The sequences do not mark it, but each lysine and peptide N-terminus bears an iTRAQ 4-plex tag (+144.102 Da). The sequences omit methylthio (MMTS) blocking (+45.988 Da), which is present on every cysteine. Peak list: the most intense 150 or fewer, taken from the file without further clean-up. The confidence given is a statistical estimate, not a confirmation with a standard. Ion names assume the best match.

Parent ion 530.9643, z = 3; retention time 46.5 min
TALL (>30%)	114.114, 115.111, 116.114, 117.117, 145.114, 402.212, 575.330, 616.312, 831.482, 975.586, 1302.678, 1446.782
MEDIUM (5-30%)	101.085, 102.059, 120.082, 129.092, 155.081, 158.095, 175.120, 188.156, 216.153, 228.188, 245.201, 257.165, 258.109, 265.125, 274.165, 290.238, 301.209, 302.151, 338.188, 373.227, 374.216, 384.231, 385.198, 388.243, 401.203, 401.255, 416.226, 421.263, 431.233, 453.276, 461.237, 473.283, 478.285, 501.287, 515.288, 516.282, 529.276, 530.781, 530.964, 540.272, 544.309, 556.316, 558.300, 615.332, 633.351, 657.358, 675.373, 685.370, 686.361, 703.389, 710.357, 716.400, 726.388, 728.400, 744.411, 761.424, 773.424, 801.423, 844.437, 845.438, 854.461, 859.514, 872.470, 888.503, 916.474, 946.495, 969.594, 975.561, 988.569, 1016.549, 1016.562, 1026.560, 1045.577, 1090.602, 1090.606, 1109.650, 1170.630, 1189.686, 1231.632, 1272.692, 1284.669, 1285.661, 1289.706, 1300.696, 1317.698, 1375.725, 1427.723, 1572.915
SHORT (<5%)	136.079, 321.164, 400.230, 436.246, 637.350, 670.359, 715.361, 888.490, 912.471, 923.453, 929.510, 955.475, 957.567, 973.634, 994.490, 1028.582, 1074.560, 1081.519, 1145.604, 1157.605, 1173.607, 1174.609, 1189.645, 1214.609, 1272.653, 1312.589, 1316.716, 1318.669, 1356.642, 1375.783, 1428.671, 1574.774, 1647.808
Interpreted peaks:
| m/z | ion |
|---|---|
| 575.33 | y5 |
| 114.11 | tag reporter |
| 116.11 | tag reporter |
| 616.31 | b5 |
| 115.11 | tag reporter |
| 117.12 | tag reporter |
| 402.21 | b3 |
| 975.59 | y7 |
| 530.96 | precursor^3+ |
| 302.15 | internal PGF |
| 1016.56 | b7 |
| 175.12 | y1 |
| 501.29 | b4 |
| 703.39 | y6 |
| 374.22 | a3 |
| 988.57 | a7 |
| 888.50 | b6 |
| 1375.73 | y11 |
| 558.30 | y5-NH3 |
| 1170.63 | b9 |
| 1289.71 | a10 |
| 120.08 | imm(F) |
| 478.29 | y4 |
| 686.36 | y6-NH3 |
| 1317.70 | b10 |
| 1189.69 | y9 |
| 257.17 | y2-NH3 |
| 473.28 | a4 |
| 421.26 | y3 |
| 158.10 | y1-NH3 |
| 1300.70 | b10-NH3 |
| 1090.61 | y8 |
| 436.25 | b6-NH3^2+ |
Sequence: AGEVDKQPGFVR [0.99]
Molecular formula: C65[13C]6H115N19[15N]2O20; Mass error: -3.7 ppm; Stretches of unproven order: G2-E3

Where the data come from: Sample organism: Acidithiobacillus ferrooxidans ATCC 53993. The sample: strain: ATCC 53993; material: cells; itraq mix: control (114), adapted to 100 mM CdSO4 (115), 60 min shock in 75 mM CdSO4 (116). Protease used: trypsin. Spectrometer: TripleTOF 5600.